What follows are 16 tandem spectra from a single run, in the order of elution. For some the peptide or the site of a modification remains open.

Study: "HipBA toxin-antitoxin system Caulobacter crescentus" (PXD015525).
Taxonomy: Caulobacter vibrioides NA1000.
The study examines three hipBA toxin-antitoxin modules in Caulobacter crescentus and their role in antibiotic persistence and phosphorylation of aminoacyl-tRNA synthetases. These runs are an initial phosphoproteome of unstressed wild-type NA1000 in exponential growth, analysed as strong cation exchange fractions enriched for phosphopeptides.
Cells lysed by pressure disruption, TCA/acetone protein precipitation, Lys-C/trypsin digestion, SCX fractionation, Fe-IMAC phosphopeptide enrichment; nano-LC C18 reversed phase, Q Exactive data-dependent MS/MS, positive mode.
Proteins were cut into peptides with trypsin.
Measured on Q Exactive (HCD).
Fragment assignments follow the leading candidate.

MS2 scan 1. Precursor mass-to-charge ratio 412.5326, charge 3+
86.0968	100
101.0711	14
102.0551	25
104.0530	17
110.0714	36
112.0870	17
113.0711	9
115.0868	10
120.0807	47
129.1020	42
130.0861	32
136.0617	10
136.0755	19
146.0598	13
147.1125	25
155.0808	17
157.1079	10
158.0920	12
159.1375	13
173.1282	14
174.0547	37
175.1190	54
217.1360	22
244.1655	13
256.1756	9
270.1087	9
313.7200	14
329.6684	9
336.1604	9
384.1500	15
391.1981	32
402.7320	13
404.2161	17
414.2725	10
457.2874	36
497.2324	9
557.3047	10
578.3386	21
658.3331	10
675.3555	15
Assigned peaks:
y1 +K: 147.1125
y2 +P: 244.1655
y4 +GR: 457.2874
y5 +W[+31.9898]: 675.3555
y1-H2O: 129.1020
y1-NH3: 130.0861
y5-NH3: 658.3331
y5-NH3(2+): 329.6684
b3-CH4SO: 270.1087
b4-CH4SO: 384.1500
b5-CH4SO: 497.2324
precursor-CH4SO(3+): 391.1981
immonium L/I: 86.0968
immonium E: 102.0551
immonium M: 104.0530
immonium R-NH3: 112.0870
Interpretation: M[+15.9949]GENLW[+31.9898]GRPK
Probability correct: 40%
Precursor neutral mass: 1234.576 Da

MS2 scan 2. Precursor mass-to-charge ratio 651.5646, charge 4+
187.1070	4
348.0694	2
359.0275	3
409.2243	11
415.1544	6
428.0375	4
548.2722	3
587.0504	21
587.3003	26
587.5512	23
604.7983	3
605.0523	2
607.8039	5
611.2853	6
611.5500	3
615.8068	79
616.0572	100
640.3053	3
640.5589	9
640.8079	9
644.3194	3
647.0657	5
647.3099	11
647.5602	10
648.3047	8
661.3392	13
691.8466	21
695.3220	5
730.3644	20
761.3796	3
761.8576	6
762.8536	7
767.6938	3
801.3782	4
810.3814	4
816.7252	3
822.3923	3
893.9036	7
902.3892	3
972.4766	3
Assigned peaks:
y5: 661.3392
y6(2+) +R: 409.2243
y10(2+): 607.8039
y12(2+) +PA: 691.8466
y19(3+): 730.3644
y20(4+) +R: 587.0504
y21(4+) +D: 615.8068
b3 +[+27.9949]-DDR: 415.1544
b8: 902.3892
b10(2+) +YR: 611.2853
b12(2+) +PA: 695.3220
b16(2+): 893.9036
b17(3+) +R: 648.3047
b20(3+) +PFN: 767.6938
b21(3+) +Q: 810.3814
y5-NH3: 644.3194
y8-NH3: 972.4766
y13-NH3(2+): 761.3796
precursor-H2O(4+): 647.0657
precursor-NH3(4+): 647.3099
y20(4+) M+1: 587.3003
y20(4+) M+2: 587.5512
y21(4+) M+1: 616.0572
precursor-NH3(4+) M+1: 647.5602
Interpretation: [+27.9949]-DDRPSTTTYRPAPQGDRPFNQR
Probability correct: 30%
Precursor neutral mass: 2602.229 Da

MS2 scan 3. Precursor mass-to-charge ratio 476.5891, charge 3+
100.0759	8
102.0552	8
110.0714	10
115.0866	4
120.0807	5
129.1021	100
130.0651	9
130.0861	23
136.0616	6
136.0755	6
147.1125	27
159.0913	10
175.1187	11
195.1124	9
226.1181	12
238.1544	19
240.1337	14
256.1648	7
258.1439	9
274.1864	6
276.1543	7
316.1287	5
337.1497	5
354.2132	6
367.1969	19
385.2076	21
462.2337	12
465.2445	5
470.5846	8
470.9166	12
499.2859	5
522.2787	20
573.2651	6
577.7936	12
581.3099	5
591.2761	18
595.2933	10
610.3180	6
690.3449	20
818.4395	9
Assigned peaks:
y1 +K: 147.1125
y2 +E: 276.1543
y3 +W: 462.2337
y4 +E: 591.2761
y5 +V: 690.3449
y6 +K: 818.4395
y8(2+) +PQ: 522.2787
b2 +[+27.9949]-VK: 256.1648
b3 +E: 385.2076
b5 +PQ: 610.3180
y1-H2O: 129.1021
y1-NH3: 130.0861
y2-H2O: 258.1439
y4-H2O: 573.2651
y9-H2O(2+): 577.7936
b2-H2O: 238.1544
b3-H2O: 367.1969
a1: 100.0759
precursor-H2O(3+): 470.5846
precursor-NH3(3+): 470.9166
int(PQ): 226.1181
int(EW): 316.1287
int(PQK): 354.2132
immonium E: 102.0552
immonium W: 159.0913
Interpretation: [+27.9949]-VKEPQKVEWEK
Probability correct: 85%
Modifications: formylation on the N-terminus; Calculated mass: 1426.7456 Da; Protein match: Alanine dehydrogenase (CCNA_03689, A0A0H3CC84); Precursor neutral mass: 1426.745 Da

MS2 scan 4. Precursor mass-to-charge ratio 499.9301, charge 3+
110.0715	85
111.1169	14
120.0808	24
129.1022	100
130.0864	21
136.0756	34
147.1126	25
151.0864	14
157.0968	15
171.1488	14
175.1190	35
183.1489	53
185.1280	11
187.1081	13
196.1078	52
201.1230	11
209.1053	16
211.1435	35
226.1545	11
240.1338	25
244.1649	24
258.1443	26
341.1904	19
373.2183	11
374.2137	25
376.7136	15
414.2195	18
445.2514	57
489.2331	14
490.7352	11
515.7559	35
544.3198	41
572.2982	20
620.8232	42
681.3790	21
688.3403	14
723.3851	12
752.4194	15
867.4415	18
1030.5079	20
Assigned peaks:
y1 +R: 175.1190
y4 +AGA: 374.2137
y5 +A: 445.2514
y6 +V: 544.3198
y7 +H: 681.3790
y7(2+): 341.1904
y8 +A: 752.4194
y8(2+): 376.7136
y9 +D: 867.4415
y10 +Y: 1030.5079
y10(2+): 515.7559
y11(2+) +L: 572.2982
y12(2+) +P: 620.8232
y12(3+): 414.2195
b1 +[+27.9949]-K: 157.0968
b2 +T: 258.1443
b2-H2O: 240.1338
a1: 129.1022
int(PL-CO): 183.1489
int(PL): 211.1435
int(PLYD): 489.2331
immonium H: 110.0715
immonium Y: 136.0756
Interpretation: [+27.9949]-KTPLYDAHVAAGAR
Probability correct: 55%
Runners-up: K[+27.9949]TPLYDAHVAAGAR, 20%; KT[+27.9949]PLYDAHVAAGAR, 10%
Protein match: aminomethyltransferase (gcvT, A0A0H3CD57); Precursor neutral mass: 1496.768 Da

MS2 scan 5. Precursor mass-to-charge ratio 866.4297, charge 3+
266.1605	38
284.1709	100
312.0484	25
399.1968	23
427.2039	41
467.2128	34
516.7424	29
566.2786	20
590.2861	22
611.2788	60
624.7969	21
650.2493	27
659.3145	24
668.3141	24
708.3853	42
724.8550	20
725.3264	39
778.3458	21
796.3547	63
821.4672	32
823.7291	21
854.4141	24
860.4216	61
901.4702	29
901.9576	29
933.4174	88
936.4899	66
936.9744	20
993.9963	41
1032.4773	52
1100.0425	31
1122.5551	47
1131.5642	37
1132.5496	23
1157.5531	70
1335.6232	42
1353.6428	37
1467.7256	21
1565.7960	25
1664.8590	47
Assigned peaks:
y2 +HK: 284.1709
y3 +D: 399.1968
y5 +PD: 611.2788
y6 +N: 725.3264
y7 +A: 796.3547
y8 +H: 933.4174
y8(2+): 467.2128
y9 +V: 1032.4773
y9(2+): 516.7424
y10 +V: 1131.5642
y10(2+): 566.2786
b5: 427.2039
b8 +PAL: 708.3853
b9 +L: 821.4672
b10 +D: 936.4899
b12 +AD: 1122.5551
b13(2+) +G: 590.2861
b15 +SS: 1353.6428
b17 +IV: 1565.7960
b18 +V: 1664.8590
b19(2+) +H: 901.4702
b20(2+) +A: 936.9744
b21(2+) +N: 993.9963
b23(2+) +PD: 1100.0425
b24(2+) +D: 1157.5531
y2-H2O: 266.1605
y7-H2O: 778.3458
b14-H2O(2+): 624.7969
b15-H2O: 1335.6232
b15-H2O(2+): 668.3141
b16-H2O(2+): 724.8550
precursor-H2O(3+): 860.4216
Interpretation: [+27.9949]-GAGGRPALLDADGSSIVVHANPDDHK
Probability correct: 70%
Precursor neutral mass: 2596.267 Da

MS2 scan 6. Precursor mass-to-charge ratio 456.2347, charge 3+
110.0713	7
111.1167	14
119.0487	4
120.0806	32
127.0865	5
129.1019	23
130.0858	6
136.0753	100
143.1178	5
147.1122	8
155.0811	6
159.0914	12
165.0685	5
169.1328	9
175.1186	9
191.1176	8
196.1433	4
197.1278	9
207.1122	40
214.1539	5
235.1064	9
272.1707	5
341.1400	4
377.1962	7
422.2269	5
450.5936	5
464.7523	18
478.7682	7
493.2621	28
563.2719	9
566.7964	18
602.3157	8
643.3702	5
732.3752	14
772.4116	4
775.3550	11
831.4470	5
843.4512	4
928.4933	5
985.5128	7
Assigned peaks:
y1 +K: 147.1122
y5: 732.3752
y6 +V: 831.4470
y7 +P: 928.4933
y7(2+): 464.7523
y8 +G: 985.5128
y8(2+): 493.2621
y9(2+) +F: 566.7964
y10(2+) +A: 602.3157
b2 +YA: 235.1064
y1-H2O: 129.1019
y1-NH3: 130.0858
a2: 207.1122
int(GP-CO): 127.0865
int(GP): 155.0811
int(PV-CO): 169.1328
int(PV): 197.1278
immonium F: 120.0806
immonium Y: 136.0753
immonium W: 159.0914
Interpretation: YAFGPVWRNEK
Probability correct: 99%
Modifications: none; Calculated mass: 1365.6830 Da; Protein match: Histidine--tRNA ligase (hisS, Q9A2P3); Precursor neutral mass: 1365.682 Da

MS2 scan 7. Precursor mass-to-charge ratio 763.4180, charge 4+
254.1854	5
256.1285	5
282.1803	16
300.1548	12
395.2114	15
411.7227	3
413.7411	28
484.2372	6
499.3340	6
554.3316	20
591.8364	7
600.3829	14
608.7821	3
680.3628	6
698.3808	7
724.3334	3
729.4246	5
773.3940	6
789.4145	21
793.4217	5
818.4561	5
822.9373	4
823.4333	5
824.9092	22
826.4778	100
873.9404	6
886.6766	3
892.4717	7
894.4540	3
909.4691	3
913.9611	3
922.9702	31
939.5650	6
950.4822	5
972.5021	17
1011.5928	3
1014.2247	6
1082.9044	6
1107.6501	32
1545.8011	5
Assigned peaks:
y6: 680.3628
b7-H2O: 698.3808
Interpretation: VIMASTLTERGAEVTLRALDLGAADYIAK isolated at M+2
Probability correct: 40%
Precursor neutral mass: 3049.643 Da (M+2 peak)

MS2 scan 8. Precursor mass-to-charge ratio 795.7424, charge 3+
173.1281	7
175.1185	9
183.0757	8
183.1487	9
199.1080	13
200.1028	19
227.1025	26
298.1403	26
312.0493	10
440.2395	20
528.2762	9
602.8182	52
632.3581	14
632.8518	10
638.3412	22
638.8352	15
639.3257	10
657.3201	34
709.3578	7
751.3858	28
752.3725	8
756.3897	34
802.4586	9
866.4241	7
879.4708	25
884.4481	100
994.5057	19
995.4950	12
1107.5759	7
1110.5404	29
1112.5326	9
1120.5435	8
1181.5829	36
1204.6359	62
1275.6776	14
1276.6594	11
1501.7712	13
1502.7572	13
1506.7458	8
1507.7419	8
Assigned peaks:
y6: 709.3578
y8 +GL: 879.4708
y8(2+): 440.2395
y9 +D: 994.5057
y10 +L: 1107.5759
y11 +P: 1204.6359
y11(2+): 602.8182
y12 +A: 1275.6776
y12(2+): 638.3412
y14 +PE: 1501.7712
y14(2+): 751.3858
b4: 528.2762
b5 +E: 657.3201
b6 +V: 756.3897
b7 +Q: 884.4481
b9 +PE: 1110.5404
b10 +A: 1181.5829
b13 +PLD: 1506.7458
b7-H2O: 866.4241
int(PE-CO): 199.1080
int(PE): 227.1025
int(PEA): 298.1403
b13 M+1: 1507.7419
Interpretation: [+27.9949]-TRIEEVQPEAPLDGLERGGYK
Probability correct: 80%
Precursor neutral mass: 2384.205 Da

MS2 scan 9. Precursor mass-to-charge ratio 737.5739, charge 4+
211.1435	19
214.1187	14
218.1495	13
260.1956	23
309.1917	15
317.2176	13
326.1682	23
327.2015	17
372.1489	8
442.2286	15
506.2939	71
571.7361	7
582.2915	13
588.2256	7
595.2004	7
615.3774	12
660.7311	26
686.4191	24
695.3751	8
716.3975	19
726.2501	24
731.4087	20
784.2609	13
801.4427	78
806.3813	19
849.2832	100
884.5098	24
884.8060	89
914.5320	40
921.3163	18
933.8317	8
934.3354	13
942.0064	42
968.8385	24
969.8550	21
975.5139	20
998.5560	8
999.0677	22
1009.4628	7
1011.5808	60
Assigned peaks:
y2 +AK: 218.1495
y3 +V: 317.2176
y6 +NAI: 615.3774
y7 +A: 686.4191
y8 +D: 801.4427
y9 +L: 914.5320
y10 +P: 1011.5808
y10(2+): 506.2939
b7: 784.2609
b8 +H: 921.3163
b11(2+) +HMM: 660.7311
b12(2+) +M: 726.2501
b14(2+) +MD: 849.2832
b15(2+) +A: 884.8060
b17(2+) +PA: 968.8385
int(PL): 211.1435
int(PLD): 326.1682
int(DANA): 372.1489
Interpretation: [+27.9949]-ADMDDHAHHMMMMDAPAPLDANAIVAK
Probability correct: 70%
Precursor neutral mass: 2946.266 Da

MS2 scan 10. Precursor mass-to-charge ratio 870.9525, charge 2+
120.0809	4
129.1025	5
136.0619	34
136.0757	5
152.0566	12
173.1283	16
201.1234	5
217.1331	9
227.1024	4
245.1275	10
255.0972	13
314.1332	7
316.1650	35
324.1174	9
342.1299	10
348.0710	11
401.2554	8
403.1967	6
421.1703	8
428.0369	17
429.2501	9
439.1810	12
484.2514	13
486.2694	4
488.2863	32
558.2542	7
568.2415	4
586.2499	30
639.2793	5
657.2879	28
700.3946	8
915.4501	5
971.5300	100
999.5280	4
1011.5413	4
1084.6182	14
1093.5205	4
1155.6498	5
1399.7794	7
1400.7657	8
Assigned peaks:
y4: 488.2863
y9: 971.5300
y9(2+): 486.2694
y10 +I: 1084.6182
y11 +A: 1155.6498
y13 +PF: 1399.7794
y13(2+): 700.3946
b2 +[+27.9949]-PE: 255.0972
b3 +S: 342.1299
b4 +P: 439.1810
b5 +F: 586.2499
b6 +A: 657.2879
y1-H2O: 129.1025
b3-H2O: 324.1174
b4-H2O: 421.1703
b5-H2O: 568.2415
b6-H2O: 639.2793
a2: 227.1024
a3: 314.1332
a5: 558.2542
int(PF-CO): 217.1331
int(PF): 245.1275
int(PFA): 316.1650
int(SPFA): 403.1967
int(PFAI): 429.2501
int(PSGNK): 484.2514
immonium F: 120.0809
Interpretation: [+27.9949]-PESPFAIPSGNKPPFK
Probability correct: 35%
Precursor neutral mass: 1739.890 Da

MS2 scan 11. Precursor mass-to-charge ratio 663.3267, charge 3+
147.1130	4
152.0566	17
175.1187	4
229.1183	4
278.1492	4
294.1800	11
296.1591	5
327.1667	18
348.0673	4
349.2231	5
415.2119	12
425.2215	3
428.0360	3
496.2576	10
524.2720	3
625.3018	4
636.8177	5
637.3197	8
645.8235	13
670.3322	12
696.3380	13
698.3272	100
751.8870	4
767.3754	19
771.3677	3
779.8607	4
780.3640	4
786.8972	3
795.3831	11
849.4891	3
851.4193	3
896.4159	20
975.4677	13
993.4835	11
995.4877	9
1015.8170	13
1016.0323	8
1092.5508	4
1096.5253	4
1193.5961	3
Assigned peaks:
y1 +K: 147.1130
y2 +F: 294.1800
y3 +M: 425.2215
y4 +A: 496.2576
y5 +E: 625.3018
y6 +A: 696.3380
y7 +A: 767.3754
y8 +E: 896.4159
y9 +V: 995.4877
y10 +T: 1096.5253
y11 +P: 1193.5961
y12(2+) +P: 645.8235
b3 +[+27.9949]-VMR: 415.2119
b6 +PGE: 698.3272
b7 +P: 795.3831
b9 +PT: 993.4835
b10 +V: 1092.5508
y12-H2O(2+): 636.8177
b9-H2O: 975.4677
a6: 670.3322
int(VE): 229.1183
int(PPT-H2O): 278.1492
int(PPT): 296.1591
int(PPTVE): 524.2720
Interpretation: [+27.9949]-VMRPGEPPTVEAAEAMFK
Probability correct: 85%
Modifications: formylation on the N-terminus; Calculated mass: 1986.9543 Da; Protein match: DNA-directed RNA polymerase subunit beta (rpoB, B8GZW7); Precursor neutral mass: 1986.958 Da

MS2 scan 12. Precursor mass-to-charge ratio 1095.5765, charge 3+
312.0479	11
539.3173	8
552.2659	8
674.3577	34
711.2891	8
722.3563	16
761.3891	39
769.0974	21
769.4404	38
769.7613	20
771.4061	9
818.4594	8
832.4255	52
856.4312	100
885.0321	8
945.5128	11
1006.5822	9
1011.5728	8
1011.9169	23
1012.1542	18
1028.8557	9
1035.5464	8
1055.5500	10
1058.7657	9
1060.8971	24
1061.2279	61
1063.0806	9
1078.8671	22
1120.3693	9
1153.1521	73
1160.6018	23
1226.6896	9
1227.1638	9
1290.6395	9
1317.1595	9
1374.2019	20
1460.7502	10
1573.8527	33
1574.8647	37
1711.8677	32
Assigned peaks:
y5: 674.3577
y6 +S: 761.3891
y7 +A: 832.4255
y8 +L: 945.5128
y10 +SQ: 1160.6018
y15: 1711.8677
y15(2+): 856.4312
y24(2+): 1317.1595
b6: 539.3173
b15: 1460.7502
b16 +I: 1573.8527
b24(2+): 1227.1638
y9-H2O: 1055.5500
b13-H2O: 1226.6896
int(PPDIE): 552.2659
b16 M+1: 1574.8647
Interpretation: GSAPLIISLPHTGTDIPPDIESQLASPW[+31.9898]LAR
Probability correct: 35%
Precursor neutral mass: 3283.708 Da

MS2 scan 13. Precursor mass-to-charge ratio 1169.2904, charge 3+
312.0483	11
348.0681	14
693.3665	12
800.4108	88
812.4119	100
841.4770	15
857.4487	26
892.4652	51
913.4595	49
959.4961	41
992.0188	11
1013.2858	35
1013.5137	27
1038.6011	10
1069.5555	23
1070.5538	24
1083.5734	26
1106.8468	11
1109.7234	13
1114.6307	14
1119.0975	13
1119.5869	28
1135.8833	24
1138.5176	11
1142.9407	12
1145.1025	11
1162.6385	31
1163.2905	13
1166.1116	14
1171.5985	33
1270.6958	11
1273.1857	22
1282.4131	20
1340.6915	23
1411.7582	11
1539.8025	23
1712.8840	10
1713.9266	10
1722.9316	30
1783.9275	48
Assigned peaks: nothing assigned
Interpretation: not identified
Precursor neutral mass: 3504.849 Da

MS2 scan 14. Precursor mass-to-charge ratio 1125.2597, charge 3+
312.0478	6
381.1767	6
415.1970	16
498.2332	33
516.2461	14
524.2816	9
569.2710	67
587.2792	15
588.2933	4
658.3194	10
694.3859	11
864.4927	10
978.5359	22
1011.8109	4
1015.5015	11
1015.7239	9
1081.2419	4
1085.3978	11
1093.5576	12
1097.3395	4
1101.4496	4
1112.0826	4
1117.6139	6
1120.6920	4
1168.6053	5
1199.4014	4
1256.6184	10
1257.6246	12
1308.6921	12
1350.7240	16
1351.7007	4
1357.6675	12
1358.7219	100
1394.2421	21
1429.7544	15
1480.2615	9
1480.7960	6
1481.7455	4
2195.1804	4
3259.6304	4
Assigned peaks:
y4: 524.2816
y6 +GL: 694.3859
y8 +GL: 864.4927
y9 +N: 978.5359
y10 +D: 1093.5576
y11 +Y: 1256.6184
y12 +T: 1357.6675
y25(2+): 1358.7219
y26(2+) +A: 1394.2421
y27(2+) +A: 1429.7544
y28(2+) +T: 1480.2615
b3 +[+27.9949]-TVW: 415.1970
b4 +T: 516.2461
b5 +A: 587.2792
b6 +A: 658.3194
b12: 1308.6921
b4-H2O: 498.2332
b5-H2O: 569.2710
y11 M+1: 1257.6246
Interpretation: [+27.9949]-TVWTAAPGQVLRPNSPVTLTYDNGLGLTFTR
Probability correct: 40%
Precursor neutral mass: 3372.757 Da

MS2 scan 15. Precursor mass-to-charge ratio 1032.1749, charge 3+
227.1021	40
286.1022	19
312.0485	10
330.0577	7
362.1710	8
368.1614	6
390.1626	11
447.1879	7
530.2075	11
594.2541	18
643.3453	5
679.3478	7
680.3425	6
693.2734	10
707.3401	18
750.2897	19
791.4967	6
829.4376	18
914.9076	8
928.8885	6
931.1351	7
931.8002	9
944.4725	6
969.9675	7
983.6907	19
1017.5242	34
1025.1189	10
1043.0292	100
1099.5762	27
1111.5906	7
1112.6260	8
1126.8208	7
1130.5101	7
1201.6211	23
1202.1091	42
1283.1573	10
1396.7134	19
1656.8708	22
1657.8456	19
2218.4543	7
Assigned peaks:
y5: 643.3453
y9: 1111.5906
y14: 1656.8708
y18(2+): 1043.0292
y19(2+) +L: 1099.5762
y21(2+) +GF: 1201.6211
y22(2+) +Y: 1283.1573
y24(3+) +PE: 931.1351
b5: 530.2075
b6 +Y: 693.2734
b7 +G: 750.2897
b3-H2O: 286.1022
int(PE): 227.1021
int(YGF): 368.1614
int(PEY): 390.1626
int(PEYG): 447.1879
int(PEYGF): 594.2541
int(PEYGFL): 707.3401
Interpretation: [+27.9949]-SSTPEYGFLPTTEPMGFLPTRNPWNVK
Probability correct: 35%
Precursor neutral mass: 3093.503 Da

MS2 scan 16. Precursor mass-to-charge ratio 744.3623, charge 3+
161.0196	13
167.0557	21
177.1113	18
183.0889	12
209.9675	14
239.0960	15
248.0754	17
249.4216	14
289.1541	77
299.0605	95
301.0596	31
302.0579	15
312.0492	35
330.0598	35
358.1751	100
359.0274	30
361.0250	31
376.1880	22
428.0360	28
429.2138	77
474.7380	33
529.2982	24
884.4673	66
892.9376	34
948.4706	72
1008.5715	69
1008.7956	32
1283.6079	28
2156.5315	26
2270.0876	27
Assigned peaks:
y7: 948.4706
y7(2+): 474.7380
y15(2+): 892.9376
b2 +[+27.9949]-FL: 289.1541
b3 +S: 376.1880
b12: 1283.6079
b3-H2O: 358.1751
b4-H2O: 429.2138
Interpretation: [+27.9949]-FLSALEGQSHANPPVWFM[+15.9949]R
Probability correct: 35%
Precursor neutral mass: 2230.065 Da